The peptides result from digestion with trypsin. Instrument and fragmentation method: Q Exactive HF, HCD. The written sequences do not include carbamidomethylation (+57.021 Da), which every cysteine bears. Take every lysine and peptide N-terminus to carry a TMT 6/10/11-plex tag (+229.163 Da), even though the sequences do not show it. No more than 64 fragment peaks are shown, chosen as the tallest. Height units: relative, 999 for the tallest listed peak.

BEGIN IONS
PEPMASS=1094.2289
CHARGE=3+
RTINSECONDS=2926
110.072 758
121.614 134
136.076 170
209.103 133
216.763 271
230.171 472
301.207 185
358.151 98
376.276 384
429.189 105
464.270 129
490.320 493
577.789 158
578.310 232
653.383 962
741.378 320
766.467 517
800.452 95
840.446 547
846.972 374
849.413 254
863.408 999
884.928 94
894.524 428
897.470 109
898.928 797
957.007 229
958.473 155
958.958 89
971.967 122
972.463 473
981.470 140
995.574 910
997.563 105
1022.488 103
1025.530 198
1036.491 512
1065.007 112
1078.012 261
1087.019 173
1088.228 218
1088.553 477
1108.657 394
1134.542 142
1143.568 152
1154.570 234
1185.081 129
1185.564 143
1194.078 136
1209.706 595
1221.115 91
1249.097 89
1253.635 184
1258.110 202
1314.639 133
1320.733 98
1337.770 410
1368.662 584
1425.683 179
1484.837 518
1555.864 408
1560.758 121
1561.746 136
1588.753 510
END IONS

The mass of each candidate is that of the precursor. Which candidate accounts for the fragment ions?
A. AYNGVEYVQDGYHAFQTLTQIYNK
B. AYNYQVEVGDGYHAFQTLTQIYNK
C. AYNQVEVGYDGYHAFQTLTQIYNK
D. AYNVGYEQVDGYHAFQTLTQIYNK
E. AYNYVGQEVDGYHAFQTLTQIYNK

The peptide is AYNYVGQEVDGYHAFQTLTQIYNK (E). How many b and y ions match? 29 for A, 30 for B, 29 for C, 31 for D and 35 for E.

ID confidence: firm, 99%
Peak assignments:
110.072  imm. H
136.076  imm. Y
209.103  int(HA)
230.171  tag ion
301.207  b1
358.151  int(GYH)
376.276  y1
429.189  int(GYHA)
464.270  b2
490.320  y2
578.310  b3
653.383  y3
741.378  b4
766.467  y4
840.446  b5
846.972  y12++
863.408  b13++
894.524  y5
897.470  b6
898.928  b14++
957.007  y14++
972.463  b15++
995.574  y6
1025.530  b7
1036.491  b16++
1078.012  b17-H2O++
1087.019  b17++
1088.228  parent-H2O+++
1088.553  parent-NH3+++
1108.657  y7
1134.542  b18-H2O++
1143.568  b18++
1154.570  b8
1185.081  b19-H2O++
1185.564  b19-NH3++
1194.078  b19++
1209.706  y8
1221.115  y19++
1249.097  b20-H2O++
1253.635  b9
1258.110  b20++
1314.639  b21++
1320.733  y9-NH3
1337.770  y9
1368.662  b10
1425.683  b11
1484.837  y10
1555.864  y11
1560.758  a12
1588.753  b12